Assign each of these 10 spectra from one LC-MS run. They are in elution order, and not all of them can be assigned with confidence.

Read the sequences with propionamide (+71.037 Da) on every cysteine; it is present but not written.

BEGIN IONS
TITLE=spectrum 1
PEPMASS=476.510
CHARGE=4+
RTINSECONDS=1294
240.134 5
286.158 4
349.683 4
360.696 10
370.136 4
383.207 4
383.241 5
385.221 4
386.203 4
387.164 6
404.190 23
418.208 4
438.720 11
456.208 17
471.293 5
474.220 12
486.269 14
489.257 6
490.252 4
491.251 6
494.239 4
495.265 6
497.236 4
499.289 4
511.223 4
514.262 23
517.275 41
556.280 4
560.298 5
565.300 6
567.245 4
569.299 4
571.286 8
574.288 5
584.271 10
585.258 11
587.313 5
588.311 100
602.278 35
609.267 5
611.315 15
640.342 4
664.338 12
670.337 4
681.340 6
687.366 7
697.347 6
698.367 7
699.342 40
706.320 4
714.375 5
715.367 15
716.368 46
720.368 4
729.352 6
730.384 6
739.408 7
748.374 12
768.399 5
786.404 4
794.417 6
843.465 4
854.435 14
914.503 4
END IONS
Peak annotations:
385.221 → b3
438.720 → b7^2
486.269 → a4
495.265 → b8^2
497.236 → b4-17
514.262 → b4
611.315 → b5
714.375 → b12-17^2
730.384 → y6
748.374 → b6
843.465 → y7
914.503 → y8
Candidates, best first:
1. ERVEPHQLAIDRPSQK, probability 90%
Modified residues: none
Monoisotopic mass: 1902.0072 Da
Explained intensity: 16%
Measured neutral mass: 1902.011 Da

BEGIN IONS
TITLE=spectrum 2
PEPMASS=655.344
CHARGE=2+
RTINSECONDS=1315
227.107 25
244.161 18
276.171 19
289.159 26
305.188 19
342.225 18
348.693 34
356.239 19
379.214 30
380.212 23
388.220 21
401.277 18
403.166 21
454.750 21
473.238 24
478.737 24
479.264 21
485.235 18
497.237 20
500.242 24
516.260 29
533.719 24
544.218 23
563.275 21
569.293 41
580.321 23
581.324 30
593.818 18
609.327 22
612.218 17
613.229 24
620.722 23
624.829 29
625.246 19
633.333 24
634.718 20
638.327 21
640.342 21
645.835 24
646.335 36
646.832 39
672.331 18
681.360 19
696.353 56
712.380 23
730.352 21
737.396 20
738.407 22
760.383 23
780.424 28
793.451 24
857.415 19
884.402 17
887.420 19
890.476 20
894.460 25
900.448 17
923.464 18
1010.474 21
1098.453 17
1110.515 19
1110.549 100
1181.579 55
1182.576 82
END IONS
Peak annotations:
646.335 → parent-18^2
646.832 → parent-17^2
681.360 → y5
780.424 → y6
894.460 → y7
1110.549 → y9
1181.579 → y10
Candidates, best first:
1. KASENVEYTLR, probability 99%
Modified residues: none
Monoisotopic mass: 1308.6674 Da
Explained intensity: 18%
Measured neutral mass: 1308.673 Da

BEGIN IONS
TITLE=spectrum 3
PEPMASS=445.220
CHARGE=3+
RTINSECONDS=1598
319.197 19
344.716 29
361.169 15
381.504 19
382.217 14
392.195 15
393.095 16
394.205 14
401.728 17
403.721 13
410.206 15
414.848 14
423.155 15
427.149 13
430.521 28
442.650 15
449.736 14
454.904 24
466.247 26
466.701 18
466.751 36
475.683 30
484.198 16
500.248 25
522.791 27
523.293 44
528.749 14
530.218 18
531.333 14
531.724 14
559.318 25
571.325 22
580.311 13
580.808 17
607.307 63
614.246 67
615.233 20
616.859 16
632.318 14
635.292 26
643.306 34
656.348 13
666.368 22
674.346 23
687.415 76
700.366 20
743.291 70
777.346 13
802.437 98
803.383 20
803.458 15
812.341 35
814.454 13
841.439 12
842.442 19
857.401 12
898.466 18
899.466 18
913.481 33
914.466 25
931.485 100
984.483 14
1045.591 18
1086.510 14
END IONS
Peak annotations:
401.728 → y7^2
466.247 → y8^2
466.701 → b7^2
500.248 → int. DERV
522.791 → y9^2
580.311 → y10^2
580.808 → y10^2 isotope
687.415 → y6
802.437 → y7
913.481 → y8-18
914.466 → y8-17
931.485 → y8
Candidates, best first:
1. CDLEDERVVGK, probability 99%
Modified residues: only the fixed ones
Monoisotopic mass: 1332.6344 Da
Explained intensity: 29%
Measured neutral mass: 1332.638 Da

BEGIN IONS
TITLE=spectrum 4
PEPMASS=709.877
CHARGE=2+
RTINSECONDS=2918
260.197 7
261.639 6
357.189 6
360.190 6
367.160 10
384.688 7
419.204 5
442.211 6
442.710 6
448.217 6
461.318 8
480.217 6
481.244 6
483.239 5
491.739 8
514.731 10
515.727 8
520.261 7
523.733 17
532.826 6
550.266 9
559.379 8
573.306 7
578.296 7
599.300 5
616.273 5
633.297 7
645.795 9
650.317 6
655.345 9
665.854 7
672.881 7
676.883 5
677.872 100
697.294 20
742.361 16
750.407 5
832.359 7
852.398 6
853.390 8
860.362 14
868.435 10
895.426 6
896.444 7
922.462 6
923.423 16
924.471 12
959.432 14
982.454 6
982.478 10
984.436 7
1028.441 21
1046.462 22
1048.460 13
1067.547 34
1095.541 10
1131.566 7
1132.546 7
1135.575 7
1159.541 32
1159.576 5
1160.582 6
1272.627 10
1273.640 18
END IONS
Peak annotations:
260.197 → y2
480.217 → b7^2
514.731 → b8-18^2
523.733 → b8^2
550.266 → b4
559.379 → y5
633.297 → b5-64
677.872 → parent-64^2
697.294 → b5
832.359 → a6
860.362 → b6
895.426 → b7-64
959.432 → b7
1028.441 → b8-18
1046.462 → b8
1095.541 → b9-64
1159.541 → b9
1272.627 → b10
Candidates, best first:
1. TRYEM(+15.99)YVSILK, probability 99%
Modified residues: oxidation on M5
Monoisotopic mass: 1417.7275 Da
Explained intensity: 46%
Measured neutral mass: 1417.739 Da

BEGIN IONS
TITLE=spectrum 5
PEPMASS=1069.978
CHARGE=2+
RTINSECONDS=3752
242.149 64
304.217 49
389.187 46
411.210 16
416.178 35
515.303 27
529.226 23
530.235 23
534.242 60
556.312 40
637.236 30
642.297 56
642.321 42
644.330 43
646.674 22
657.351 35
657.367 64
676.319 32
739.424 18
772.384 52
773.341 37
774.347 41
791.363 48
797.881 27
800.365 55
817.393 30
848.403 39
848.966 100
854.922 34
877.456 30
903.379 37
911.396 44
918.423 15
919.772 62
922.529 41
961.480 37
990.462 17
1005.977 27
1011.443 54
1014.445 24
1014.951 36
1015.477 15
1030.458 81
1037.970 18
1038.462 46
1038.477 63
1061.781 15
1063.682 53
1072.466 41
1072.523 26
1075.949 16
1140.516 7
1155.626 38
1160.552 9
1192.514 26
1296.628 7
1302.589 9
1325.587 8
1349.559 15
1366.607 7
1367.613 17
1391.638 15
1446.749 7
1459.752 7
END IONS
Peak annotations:
515.303 → y4
529.226 → b5
642.321 → b6
644.330 → y5
773.341 → b7
774.347 → y6-17
791.363 → y6
1015.477 → b9
1037.970 → parent-64^2
1349.559 → y11-17
1366.607 → y11
Candidates, best first:
1. (+42.01)-ATQADLMELDM(+15.99)AM(+15.99)EPDRK, probability 80%
Measured neutral mass: 2137.941 Da

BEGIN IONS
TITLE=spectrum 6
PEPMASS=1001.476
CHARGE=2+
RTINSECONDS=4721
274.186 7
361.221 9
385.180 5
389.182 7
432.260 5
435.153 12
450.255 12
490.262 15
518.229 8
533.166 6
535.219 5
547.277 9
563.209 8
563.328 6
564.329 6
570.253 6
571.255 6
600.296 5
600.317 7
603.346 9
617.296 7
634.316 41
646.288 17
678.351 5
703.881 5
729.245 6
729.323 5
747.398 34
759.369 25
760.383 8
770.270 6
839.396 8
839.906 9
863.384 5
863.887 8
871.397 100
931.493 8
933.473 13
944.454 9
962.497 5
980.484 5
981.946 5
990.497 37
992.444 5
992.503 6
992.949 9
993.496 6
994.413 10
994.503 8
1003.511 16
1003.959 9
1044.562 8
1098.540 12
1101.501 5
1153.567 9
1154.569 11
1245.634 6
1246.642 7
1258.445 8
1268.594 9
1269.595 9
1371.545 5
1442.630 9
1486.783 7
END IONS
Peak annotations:
450.255 → y3
563.328 → y4
570.253 → int. PNQTE
600.317 → b5
678.351 → y5
839.396 → y14-64^2
871.397 → y14^2
992.949 → parent-17^2
1101.501 → y8
Candidates, best first:
1. FIPNQTEAM(+15.99)EFDIFQR, probability 90%
Modified residues: oxidation on M9
Monoisotopic mass: 2000.9302 Da
Explained intensity: 22%
Measured neutral mass: 2000.937 Da

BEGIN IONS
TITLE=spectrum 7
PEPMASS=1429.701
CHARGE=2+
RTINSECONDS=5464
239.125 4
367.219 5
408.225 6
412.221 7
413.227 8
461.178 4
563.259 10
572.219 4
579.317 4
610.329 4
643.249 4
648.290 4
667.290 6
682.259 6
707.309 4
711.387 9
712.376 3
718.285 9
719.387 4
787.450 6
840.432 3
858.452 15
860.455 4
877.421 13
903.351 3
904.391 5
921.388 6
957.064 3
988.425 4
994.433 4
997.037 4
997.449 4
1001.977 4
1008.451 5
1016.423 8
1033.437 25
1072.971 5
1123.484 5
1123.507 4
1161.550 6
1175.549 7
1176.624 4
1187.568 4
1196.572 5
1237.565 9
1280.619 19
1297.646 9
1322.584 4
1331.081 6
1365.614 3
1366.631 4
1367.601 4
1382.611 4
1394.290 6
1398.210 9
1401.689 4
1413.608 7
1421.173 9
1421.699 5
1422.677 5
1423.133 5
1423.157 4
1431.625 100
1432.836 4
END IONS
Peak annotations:
610.329 → b6
840.432 → b8-18
858.452 → b8
994.433 → y9
1280.619 → b12-17
1297.646 → b12
1421.173 → parent-17^2
Candidates, best first:
1. WLPAAATFPVQDPASGAALGM(+15.99)VADCGVR, probability 60%
Measured neutral mass: 2857.387 Da

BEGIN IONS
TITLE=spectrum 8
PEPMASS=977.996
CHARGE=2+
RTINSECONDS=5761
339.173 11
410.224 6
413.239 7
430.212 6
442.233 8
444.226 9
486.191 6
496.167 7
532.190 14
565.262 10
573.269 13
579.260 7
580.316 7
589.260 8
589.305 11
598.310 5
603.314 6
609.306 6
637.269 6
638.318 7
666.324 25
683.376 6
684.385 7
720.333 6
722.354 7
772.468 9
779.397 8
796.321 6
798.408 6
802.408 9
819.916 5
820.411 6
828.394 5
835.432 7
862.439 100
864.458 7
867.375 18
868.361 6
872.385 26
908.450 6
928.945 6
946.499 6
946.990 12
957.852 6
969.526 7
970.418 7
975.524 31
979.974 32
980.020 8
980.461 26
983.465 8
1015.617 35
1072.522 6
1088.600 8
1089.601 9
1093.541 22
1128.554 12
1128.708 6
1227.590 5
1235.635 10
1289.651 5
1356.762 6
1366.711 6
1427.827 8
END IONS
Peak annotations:
444.226 → b4
573.269 → b5
609.306 → y5
666.324 → y6
720.333 → b6
820.411 → y14^2
862.439 → y8
867.375 → b7
975.524 → y9
980.461 → b8
1088.600 → y10
1089.601 → y10 isotope
1093.541 → b9
1235.635 → y11
1289.651 → b11
Candidates, best first:
1. LAMQEFM(+15.99)ILPVGAESFR, probability 99%
Modified residues: oxidation on M7
Monoisotopic mass: 1953.9692 Da
Explained intensity: 41%
Measured neutral mass: 1953.977 Da

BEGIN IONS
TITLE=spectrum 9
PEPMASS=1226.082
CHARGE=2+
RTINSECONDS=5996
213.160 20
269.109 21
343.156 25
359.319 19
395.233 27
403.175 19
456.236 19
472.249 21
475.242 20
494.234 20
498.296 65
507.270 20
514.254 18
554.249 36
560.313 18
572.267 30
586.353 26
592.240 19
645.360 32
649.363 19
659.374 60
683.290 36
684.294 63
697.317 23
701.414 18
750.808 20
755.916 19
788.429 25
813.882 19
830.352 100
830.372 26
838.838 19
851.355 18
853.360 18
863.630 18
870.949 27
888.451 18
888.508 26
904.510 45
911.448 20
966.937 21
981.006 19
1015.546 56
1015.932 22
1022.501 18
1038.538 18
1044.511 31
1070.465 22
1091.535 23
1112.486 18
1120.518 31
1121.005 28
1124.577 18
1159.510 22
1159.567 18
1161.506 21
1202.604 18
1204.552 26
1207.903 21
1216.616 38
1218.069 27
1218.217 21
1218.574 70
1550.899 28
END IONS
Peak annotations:
213.160 → b2
498.296 → b5
554.249 → y4
645.360 → b6
683.290 → y5
830.352 → y6
838.838 → y13-17^2
1015.546 → b9
1070.465 → y17^2
1159.510 → y9
Candidates, best first:
1. VLVADFLEQNYDTIFEDYEK, probability 90%
Modified residues: none
Monoisotopic mass: 2450.1529 Da
Explained intensity: 23%
Measured neutral mass: 2450.149 Da

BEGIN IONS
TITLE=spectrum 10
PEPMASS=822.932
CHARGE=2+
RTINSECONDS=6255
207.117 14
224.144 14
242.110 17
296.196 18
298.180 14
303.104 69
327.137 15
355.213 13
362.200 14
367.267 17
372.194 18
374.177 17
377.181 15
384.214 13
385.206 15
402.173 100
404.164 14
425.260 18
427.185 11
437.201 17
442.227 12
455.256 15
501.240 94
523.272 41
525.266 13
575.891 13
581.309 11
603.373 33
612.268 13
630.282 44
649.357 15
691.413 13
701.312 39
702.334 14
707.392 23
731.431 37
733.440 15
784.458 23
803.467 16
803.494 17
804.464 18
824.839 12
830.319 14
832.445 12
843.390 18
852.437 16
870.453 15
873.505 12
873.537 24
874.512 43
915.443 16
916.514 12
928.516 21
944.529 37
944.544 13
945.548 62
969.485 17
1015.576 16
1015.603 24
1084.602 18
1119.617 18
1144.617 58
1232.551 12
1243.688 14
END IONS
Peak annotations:
303.104 → b2
374.177 → a3
402.173 → b3
442.227 → int. AQLE
501.240 → b4
603.373 → y5
612.268 → b5-18
630.282 → b5
701.312 → b6
731.431 → y6
784.458 → y7-18
843.390 → b8
873.505 → y8
944.544 → y9
1015.576 → y10
1144.617 → y11
1243.688 → y12
Candidates, best first:
1. (+42.01)-MEVVEAAAAQLETLK, probability 99%
Modified residues: acetylation on the N-terminus
Monoisotopic mass: 1643.8440 Da
Explained intensity: 42%
Measured neutral mass: 1643.849 Da

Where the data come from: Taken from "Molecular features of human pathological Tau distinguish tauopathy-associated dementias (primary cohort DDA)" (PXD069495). The sample analysed here came from Homo sapiens. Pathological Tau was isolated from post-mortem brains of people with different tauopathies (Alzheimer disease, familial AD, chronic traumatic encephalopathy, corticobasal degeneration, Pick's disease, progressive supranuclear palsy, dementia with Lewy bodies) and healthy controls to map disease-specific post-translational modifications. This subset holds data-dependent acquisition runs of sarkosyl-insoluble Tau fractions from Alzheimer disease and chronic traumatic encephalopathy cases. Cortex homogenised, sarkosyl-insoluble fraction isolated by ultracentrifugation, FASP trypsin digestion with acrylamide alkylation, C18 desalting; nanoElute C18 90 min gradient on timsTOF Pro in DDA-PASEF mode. Experimental condition: material: cerebral cortex; clinical group: chronic traumatic encephalopathy; extract: sarkosyl-insoluble fraction. Digestion of the proteins employed trypsin. MS instrument: timsTOF Pro.